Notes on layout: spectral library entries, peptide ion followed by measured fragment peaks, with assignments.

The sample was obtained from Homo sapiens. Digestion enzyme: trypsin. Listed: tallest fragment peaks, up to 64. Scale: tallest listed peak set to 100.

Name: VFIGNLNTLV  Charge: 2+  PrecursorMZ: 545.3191
84.045;5
84.081;4
86.092;6
86.097;100 <imm(L/I)>
87.056;6 <imm(N)>
88.040;4
110.072;5
118.086;20 <y1>
119.049;5
120.081;30 <imm(F)>
122.081;4
129.102;7
135.960;4
136.076;10
157.132;4
216.098;5 <int. NT>
219.149;35 <a2>
231.171;9 <y2>
247.144;30 <b2>
250.118;6
285.158;5 <int. IGN>
382.914;4
395.669;4
482.241;3
483.563;4
514.264;6 <b5-NH3>
531.289;5 <b5>
595.319;5
599.352;6
613.327;7
724.347;4
742.426;5
742.574;6
758.409;4
842.425;4
Match probability: 0.99